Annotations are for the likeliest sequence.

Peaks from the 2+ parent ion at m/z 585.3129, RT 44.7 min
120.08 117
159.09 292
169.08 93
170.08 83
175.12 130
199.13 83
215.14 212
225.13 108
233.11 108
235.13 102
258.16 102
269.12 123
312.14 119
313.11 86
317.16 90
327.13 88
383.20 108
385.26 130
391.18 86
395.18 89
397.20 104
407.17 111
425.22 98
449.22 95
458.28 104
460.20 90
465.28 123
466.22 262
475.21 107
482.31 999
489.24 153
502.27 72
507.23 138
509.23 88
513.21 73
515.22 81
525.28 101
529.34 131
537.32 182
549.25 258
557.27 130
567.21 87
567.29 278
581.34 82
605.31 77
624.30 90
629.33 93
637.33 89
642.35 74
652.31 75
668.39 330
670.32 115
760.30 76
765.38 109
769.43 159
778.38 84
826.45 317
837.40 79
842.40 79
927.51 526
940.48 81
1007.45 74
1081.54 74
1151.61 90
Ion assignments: 175.12 y1 +R | 385.26 y3 +PI | 482.31 y4 +P | 668.39 y5 +W | 769.43 y6 +T | 826.45 y7 +G | 927.51 y8 +T | 465.28 y4-NH3 | 225.13 b2-H2O | 383.20 b4-H2O | 670.32 b6-H2O | 215.14 a2 | 159.09 imm W
Suggested sequence: ELTGTWPPIR (confidence 0.99)
Elemental formula: C54H84N14O15; Theoretical neutral mass: 1168.6241 Da; Precursor mass error: -10.9 ppm; Bond coverage: 7 of 9; Residues the ladder does not order: E1-L2, P8-I9

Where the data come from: Enzyme: trypsin. Source instrument: TripleTOF 5600.